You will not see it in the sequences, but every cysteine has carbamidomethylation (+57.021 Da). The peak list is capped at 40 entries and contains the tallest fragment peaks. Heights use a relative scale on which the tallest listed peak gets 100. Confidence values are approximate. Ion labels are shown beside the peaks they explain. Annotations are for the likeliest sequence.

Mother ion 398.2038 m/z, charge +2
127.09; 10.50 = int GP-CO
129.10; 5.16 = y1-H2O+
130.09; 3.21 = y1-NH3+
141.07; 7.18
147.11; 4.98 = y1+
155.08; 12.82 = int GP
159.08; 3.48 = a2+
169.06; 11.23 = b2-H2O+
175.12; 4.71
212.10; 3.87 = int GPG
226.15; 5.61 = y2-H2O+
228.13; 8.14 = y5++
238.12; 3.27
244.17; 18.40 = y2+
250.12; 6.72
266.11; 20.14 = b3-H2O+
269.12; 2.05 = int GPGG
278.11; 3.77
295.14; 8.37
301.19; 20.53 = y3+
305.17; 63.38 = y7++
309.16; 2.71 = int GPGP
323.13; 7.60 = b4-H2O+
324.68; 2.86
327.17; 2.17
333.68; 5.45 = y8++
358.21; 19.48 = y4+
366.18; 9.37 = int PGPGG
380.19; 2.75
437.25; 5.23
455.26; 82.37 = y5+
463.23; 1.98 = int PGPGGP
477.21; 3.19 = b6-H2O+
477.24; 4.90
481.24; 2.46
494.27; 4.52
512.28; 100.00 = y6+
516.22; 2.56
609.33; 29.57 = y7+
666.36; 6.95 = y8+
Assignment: Q[Deamidated]GPGPGGPK
Conf.: 99%
Elemental formula: C34H54N10O12 | Monoisotopic mass: 794.3923 Da | Precursor error: +1.0 ppm | Bond coverage: 8 of 8 | Measured neutral mass: 794.393 Da | Stretches of unproven order: none

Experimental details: The biological source of the sample is Homo sapiens. Experimental condition: clinical group: histologically normal; time: fetal; material: brain; extract: basic reversed-phase peptide fractionation; method: basic reversed-phase fractionation, LTQ Orbitrap Elite; fraction: 17. Proteins were digested with trypsin. Note that fragmentation was by HCD.